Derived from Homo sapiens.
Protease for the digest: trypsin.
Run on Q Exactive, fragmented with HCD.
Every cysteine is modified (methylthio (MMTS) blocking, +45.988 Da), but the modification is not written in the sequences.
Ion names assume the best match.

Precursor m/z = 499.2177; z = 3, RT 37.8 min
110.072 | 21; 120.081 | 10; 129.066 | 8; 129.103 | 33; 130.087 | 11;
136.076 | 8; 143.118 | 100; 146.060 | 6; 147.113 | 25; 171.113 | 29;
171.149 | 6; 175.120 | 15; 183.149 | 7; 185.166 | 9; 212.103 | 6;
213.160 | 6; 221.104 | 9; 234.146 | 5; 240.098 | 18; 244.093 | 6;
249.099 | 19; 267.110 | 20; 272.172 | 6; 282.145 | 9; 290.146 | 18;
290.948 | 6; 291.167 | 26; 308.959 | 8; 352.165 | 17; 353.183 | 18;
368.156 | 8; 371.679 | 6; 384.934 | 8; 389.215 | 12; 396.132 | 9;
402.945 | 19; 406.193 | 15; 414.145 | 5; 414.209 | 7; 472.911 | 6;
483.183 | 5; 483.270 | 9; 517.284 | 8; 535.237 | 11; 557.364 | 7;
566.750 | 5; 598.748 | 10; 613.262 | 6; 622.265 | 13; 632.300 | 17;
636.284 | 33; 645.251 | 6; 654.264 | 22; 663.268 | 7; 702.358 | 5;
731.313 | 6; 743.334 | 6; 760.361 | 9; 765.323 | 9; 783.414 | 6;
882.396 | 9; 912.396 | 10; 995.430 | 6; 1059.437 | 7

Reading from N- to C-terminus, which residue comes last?
Lysine, K.

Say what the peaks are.
147.113 (y1), 234.146 (y2), 291.167 (y3), 406.193 (y4), 535.237 (y5), 636.284 (y6), 765.323 (y7), 912.396 (y8), 1059.437 (y9), 598.748 (y10++), 663.268 (y11++), 171.113 (b2), 731.313 (b6), 129.103 (y1-H2O), 130.087 (y1-NH3), 995.430 (y9-CH4SO), 566.750 (y10-CH4SO++), 654.264 (y11-H2O++), 282.145 (b3-H2O), 143.118 (a2), 249.099 (int EH-H2O), 267.110 (int EH), 396.132 (int EHM(+15.99)-H2O), 414.145 (int EHM(+15.99)), 110.072 (imm. H), 120.081 (imm. F)

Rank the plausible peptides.
AVEHM(+15.99)FETEDGSK - secure

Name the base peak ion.
Assignment for m/z 143.118: a2, i.e. the first 2 residues (AV), charge 1+, minus CO.

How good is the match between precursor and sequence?
The calculated m/z is 499.2172, so the error is +1.1 ppm.

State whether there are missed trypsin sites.
No site was missed.

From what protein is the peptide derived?
Spindlin-1 (SPIN1, Q9Y657), residues 136 to 148.